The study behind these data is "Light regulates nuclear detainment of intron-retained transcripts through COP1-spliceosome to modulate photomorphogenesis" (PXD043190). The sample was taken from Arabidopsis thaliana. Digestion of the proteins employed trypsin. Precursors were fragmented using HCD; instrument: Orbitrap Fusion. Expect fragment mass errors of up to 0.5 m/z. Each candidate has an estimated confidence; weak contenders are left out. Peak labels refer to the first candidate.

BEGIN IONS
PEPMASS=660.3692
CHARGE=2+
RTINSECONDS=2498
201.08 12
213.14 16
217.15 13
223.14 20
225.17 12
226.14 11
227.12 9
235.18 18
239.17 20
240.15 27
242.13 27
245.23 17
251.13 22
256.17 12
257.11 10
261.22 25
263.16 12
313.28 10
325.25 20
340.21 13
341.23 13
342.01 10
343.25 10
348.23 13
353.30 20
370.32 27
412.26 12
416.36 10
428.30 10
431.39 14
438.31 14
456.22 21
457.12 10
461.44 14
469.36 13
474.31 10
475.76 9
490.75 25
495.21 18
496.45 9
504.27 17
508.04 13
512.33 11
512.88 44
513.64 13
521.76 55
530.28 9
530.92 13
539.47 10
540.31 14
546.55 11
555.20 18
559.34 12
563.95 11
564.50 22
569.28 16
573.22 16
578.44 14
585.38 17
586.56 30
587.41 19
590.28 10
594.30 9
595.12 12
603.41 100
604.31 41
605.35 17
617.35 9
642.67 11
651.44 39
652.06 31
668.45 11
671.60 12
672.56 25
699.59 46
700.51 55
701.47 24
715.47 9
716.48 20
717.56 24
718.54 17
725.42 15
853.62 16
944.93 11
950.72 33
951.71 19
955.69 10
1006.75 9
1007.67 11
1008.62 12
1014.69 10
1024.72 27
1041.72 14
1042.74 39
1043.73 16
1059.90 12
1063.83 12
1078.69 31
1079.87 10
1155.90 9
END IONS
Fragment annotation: y2+ (261.22); y3+ (348.23); y6+ (603.41); y7+ (716.48); y9+ (950.72); b3+ (370.32); b6+ (717.56); y6-H2O+ (585.38); b2-H2O+ (239.17); b2-NH3+ (240.15); b3-NH3+ (353.30); b6-H2O+ (699.59); b6-NH3+ (700.51); y8+ or b8-H2O+ (853.62); precursor-H2O++ (651.44); y6+ M+1 (604.31); b6-NH3+ M+1 (701.47); y9+ M+1 (951.71)
Peptide call: QKLPHLPGTSIE
Est. probability: 99%
Modifications: none
Elemental formula: C59H98N16O18
Mass error: -0.5 ppm
Intensity explained: 31%
Backbone bonds with an ion: 5 of 11
Neutral mass: 1318.724 Da
Cleavage: one end was not made by the enzyme
Order not shown by the fragments: Q1-L3, P4-H5, P7-T9, I11-E12